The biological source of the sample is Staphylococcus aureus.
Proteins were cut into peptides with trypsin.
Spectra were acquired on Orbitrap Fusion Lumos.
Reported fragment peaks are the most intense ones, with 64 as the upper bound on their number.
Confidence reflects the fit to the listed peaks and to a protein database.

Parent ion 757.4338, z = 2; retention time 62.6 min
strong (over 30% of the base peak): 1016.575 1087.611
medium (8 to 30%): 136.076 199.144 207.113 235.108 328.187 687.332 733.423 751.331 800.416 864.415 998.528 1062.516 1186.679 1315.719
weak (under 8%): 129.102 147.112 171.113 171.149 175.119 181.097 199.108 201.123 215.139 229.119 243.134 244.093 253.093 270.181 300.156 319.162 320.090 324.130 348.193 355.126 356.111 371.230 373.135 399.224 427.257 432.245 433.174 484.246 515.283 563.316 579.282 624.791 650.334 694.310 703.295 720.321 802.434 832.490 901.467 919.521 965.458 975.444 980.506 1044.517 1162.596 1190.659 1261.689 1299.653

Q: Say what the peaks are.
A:
175.119 y1+
563.316 y5+
733.423 y7+
832.490 y8+
919.521 y9+
1016.575 y10+
1087.611 y11+
1186.679 y12+
1315.719 y13+
199.144 b2+
328.187 b3+
427.257 b4+
171.149 a2+
171.113 int(VA)
201.123 int(LS)
215.139 int(TL)
229.119 int(VE)
270.181 int(VGL)
300.156 int(EVA)
399.224 int(VEVA)

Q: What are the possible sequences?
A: VVEVAPSVGLSSTLR
Posterior probability: 0.99
Likely interfering peptide: AYLENEEEDNPTIGDM(+15.99)IGDK [z=3] - y1+ 147.112, b2+ 235.108, y3+ 319.162, b3+ 348.193, y4+ 432.245, y5+ 579.282, y6+ 694.310, b6+ 720.321, y7+ 751.331, y8+ 864.415, y9+ 965.458, y10+ 1062.516